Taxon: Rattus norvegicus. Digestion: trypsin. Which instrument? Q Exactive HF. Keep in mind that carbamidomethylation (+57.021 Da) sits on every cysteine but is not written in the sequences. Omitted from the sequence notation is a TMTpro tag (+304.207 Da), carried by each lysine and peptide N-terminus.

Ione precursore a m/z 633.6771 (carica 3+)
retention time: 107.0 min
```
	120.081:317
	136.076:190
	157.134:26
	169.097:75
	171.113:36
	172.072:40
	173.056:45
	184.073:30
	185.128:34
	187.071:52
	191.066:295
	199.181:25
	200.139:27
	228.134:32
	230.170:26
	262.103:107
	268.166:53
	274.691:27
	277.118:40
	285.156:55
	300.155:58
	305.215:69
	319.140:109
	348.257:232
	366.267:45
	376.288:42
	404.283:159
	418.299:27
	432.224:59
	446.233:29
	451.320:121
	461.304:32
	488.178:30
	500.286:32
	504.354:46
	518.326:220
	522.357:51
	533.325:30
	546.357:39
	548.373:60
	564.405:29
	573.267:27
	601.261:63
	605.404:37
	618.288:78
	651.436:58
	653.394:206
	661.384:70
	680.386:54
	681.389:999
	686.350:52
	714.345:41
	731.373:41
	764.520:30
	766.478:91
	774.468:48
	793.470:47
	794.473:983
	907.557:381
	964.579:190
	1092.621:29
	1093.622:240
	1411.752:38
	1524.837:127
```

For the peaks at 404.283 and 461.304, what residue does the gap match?
The peaks are 57.021 apart, matching glycine (G) with residue mass 57.021.

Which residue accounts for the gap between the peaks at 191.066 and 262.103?
A residue mass of 71.037, that of alanine (A), matches the observed gap of 71.037.

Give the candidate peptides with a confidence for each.
#1 VGGYILGEFGNLIAGD	99%

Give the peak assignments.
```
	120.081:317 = immonium F
	136.076:190 = immonium Y
	157.134:26 = int. IA-CO
	169.097:75 = ?
	171.113:36 = int. LG
	172.072:40 = int. GN
	173.056:45 = y2-H2O
	184.073:30 = ?
	185.128:34 = int. IA
	187.071:52 = int. GE
	191.066:295 = y2
	199.181:25 = ?
	200.139:27 = int. NL-CO
	228.134:32 = int. NL
	230.170:26 = ?
	262.103:107 = y3
	268.166:53 = ?
	274.691:27 = ?
	277.118:40 = int. EF
	285.156:55 = int. GNL
	300.155:58 = int. LGE
	305.215:69 = intact tag
	319.140:109 = int. FGN
	348.257:232 = ?
	366.267:45 = ?
	376.288:42 = a1
	404.283:159 = b1
	418.299:27 = ?
	432.224:59 = int. FGNL
	446.233:29 = ?
	451.320:121 = ?
	461.304:32 = b2
	488.178:30 = ?
	500.286:32 = ?
	504.354:46 = ?
	518.326:220 = b3
	522.357:51 = ?
	533.325:30 = ?
	546.357:39 = ?
	548.373:60 = ?
	564.405:29 = ?
	573.267:27 = ?
	601.261:63 = ?
	605.404:37 = ?
	618.288:78 = ?
	651.436:58 = ?
	653.394:206 = a4
	661.384:70 = ?
	680.386:54 = ?
	681.389:999 = b4
	686.350:52 = ?
	714.345:41 = ?
	731.373:41 = ?
	764.520:30 = ?
	766.478:91 = a5
	774.468:48 = ?
	793.470:47 = ?
	794.473:983 = b5
	907.557:381 = b6
	964.579:190 = b7
	1092.621:29 = ?
	1093.622:240 = b8
	1411.752:38 = b11
	1524.837:127 = b12
```

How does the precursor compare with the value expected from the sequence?
Referenced to the computed m/z of 633.6776, the error is -0.8 ppm.

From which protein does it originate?
AP-2 complex subunit alpha-2 (Ap2a2, P18484), residues 498 to 513 (shared; other genes: 1).